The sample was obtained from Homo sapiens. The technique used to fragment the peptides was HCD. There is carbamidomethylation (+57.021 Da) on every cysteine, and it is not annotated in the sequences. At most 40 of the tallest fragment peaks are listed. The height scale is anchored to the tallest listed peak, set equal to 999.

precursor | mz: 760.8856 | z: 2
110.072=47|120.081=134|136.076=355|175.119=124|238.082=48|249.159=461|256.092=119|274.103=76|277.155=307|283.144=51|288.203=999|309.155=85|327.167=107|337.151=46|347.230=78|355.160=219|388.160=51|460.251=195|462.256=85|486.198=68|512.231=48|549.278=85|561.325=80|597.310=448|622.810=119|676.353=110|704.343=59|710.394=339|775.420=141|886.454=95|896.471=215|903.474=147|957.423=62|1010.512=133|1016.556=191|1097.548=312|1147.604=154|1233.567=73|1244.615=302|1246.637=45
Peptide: LYFSNWLHGDLR
How sure: 99%
Formula: C72H101N19O18 | Precursor mass error: -0.4 ppm | Intensity explained: 70% | Bond coverage: 10 of 11 | Protein's organism: Homo sapiens | Measured neutral mass: 1519.757 Da | Order taken from the database: G9-D10
What each peak is: [(175.119, "y1"), (288.203, "y2"), (460.251, "y4"), (597.310, "y5"), (710.394, "y6"), (896.471, "y7"), (1010.512, "y8"), (1097.548, "y9"), (549.278, "y9 2+"), (1244.615, "y10"), (622.810, "y10 2+"), (704.343, "y11 2+"), (277.155, "b2"), (1233.567, "b10"), (249.159, "a2"), (388.160, "int. SNW"), (110.072, "immonium H"), (120.081, "immonium F"), (136.076, "immonium Y")]